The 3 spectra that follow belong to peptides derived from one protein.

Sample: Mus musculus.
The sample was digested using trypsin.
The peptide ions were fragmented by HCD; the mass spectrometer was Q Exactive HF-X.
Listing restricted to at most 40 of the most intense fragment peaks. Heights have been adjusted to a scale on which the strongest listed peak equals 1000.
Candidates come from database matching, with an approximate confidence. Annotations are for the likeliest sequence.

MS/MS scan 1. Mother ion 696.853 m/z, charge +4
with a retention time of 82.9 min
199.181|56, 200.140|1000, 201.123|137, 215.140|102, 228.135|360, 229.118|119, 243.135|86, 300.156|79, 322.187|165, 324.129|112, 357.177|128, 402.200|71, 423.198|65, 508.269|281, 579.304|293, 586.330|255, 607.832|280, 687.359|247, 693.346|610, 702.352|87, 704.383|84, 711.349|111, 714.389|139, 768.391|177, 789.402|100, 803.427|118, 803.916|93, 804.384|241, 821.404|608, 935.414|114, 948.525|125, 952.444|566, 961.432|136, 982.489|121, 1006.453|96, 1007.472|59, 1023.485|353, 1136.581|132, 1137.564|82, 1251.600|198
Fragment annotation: y2 (322.187), y3 (508.269), y4 (579.304), y5 (693.346), y6 (821.404), y7 (952.444), y8 (1023.485), y9 (1136.581), y10 (1251.600), y13++ (803.916), b2 (228.135), b3 (357.177), b18++ (982.489), y6-NH3 (804.384), y7-NH3 (935.414), y8-NH3 (1006.453), b13-NH3++ (702.352), a2 (200.140), int LD-CO (201.123), int LE-CO (215.140), int LD (229.118), int LE (243.135), int LEG (300.156)
Candidates:
1. NLEGANQHVSKELLDLAMQNAWFR 99%

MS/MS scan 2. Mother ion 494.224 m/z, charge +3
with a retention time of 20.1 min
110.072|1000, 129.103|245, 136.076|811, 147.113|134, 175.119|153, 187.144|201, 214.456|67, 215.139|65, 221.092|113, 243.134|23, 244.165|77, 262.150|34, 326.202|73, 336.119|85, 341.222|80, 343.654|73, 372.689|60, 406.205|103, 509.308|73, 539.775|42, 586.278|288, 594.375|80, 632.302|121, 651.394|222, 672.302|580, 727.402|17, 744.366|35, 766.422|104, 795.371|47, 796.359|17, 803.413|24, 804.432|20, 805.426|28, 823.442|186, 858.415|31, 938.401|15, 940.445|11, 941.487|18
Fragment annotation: y1 (175.119), y2 (262.150), y4 (406.205), y6 (632.302), y7 (795.371), y10++ (586.278), y12++ (672.302), b6++ (343.654), immonium H (110.072), immonium Y (136.076)
Candidates:
1. HGDGYRYPESGSR 99%
Probable second peptide in the scan: YGDGPRPPK, charge 2, m/z 493.76; its peaks: y1 (147.113), b2 (221.092), y2 (244.165), b3 (336.119), y5 (594.375), y6 (651.394), y7 (766.422), y8 (823.442)

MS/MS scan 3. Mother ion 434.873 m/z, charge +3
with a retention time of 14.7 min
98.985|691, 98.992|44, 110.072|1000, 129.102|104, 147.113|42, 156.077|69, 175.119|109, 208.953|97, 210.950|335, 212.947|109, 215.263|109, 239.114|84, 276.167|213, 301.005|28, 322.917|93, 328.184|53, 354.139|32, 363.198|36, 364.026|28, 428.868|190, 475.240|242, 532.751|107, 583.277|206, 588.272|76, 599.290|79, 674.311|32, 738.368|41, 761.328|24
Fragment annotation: y1 (175.119), y2 (276.167), y5 (599.290), y8++ (475.240), y9++ (532.751), y10++ (583.277), b2 (239.114), b3 (354.139), y6-NH3 (738.368), precursor-H2O+++ (428.868), immonium H (110.072)
Candidates:
1. HTDGHRHGETR 99%

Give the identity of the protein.
ATP-dependent RNA helicase DDX42 (Ddx42, Q810A7).

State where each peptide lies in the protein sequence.
NLEGANQHVSKELLDLAMQNAWFR (616-639), HGDGYRYPESGSR (835-847), HTDGHRHGETR (848-858).

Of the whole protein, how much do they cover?
They account for 48 of the protein's 929 residues (5%).